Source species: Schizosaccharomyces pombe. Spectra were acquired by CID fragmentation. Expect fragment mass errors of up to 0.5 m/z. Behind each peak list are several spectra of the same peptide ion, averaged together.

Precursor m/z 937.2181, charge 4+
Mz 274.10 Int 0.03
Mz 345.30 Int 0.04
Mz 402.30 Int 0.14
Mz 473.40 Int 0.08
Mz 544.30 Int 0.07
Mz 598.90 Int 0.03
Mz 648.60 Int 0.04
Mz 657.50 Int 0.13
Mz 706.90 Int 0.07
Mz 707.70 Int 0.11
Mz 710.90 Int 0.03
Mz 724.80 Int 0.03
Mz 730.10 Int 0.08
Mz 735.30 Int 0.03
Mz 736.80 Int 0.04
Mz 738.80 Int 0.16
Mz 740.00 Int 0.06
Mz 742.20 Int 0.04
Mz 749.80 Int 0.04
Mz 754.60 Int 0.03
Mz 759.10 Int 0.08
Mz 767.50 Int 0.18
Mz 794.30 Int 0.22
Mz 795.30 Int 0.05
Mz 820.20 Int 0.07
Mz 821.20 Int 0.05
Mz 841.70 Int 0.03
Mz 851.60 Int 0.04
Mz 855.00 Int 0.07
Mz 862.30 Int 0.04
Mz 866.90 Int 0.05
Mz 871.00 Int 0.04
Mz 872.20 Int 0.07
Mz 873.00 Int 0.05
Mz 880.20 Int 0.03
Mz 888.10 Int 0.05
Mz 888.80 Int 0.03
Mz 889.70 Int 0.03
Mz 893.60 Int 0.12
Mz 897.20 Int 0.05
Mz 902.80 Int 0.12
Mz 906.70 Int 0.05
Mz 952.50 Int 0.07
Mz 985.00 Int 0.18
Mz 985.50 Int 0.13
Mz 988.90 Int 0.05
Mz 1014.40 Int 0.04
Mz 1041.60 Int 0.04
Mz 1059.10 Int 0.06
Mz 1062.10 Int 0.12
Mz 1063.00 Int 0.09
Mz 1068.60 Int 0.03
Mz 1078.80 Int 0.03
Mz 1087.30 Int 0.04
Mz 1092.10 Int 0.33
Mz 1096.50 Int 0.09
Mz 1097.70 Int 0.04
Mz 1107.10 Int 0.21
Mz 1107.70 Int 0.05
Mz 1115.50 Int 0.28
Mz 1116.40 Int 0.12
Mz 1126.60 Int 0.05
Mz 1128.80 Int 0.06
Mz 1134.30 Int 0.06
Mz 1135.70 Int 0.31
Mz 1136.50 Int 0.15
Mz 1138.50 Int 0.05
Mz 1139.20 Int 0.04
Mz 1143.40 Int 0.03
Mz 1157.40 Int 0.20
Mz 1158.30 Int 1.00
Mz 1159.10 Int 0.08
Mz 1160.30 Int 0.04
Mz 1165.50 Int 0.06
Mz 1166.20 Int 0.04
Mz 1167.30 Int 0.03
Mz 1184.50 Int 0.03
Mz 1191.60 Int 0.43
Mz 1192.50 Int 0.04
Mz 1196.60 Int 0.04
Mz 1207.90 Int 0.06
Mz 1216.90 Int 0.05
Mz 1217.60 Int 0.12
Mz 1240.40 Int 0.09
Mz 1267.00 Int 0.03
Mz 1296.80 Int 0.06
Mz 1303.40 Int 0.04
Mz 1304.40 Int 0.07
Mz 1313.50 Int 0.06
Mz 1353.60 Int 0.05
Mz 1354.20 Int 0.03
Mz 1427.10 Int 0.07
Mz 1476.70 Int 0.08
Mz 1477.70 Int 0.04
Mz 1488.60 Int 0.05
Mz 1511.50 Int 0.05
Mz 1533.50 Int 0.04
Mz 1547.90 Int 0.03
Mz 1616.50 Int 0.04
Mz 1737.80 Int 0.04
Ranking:
1) EHGM(+15.99)AGIM(+15.99)NGLAVYGPIIPYGGTFLNFVSYAAGAVR | 99%
Mods: oxidation on M4 and oxidation on M8; Calculated monoisotopic mass: 3744.8433 Da; Taxon: Schizosaccharomyces pombe
Assigned peaks:
345.30	y3
402.30	y4
473.40	y5
657.50	b13++
738.80	b14++
767.50	b15++
893.60	y9
1107.10	y21++ or b22-H2O++
1135.70	y22++
1196.60	b12-H2O
1217.60	y23++
1240.40	b24++
1267.00	y24++
1476.70	b14 or b28++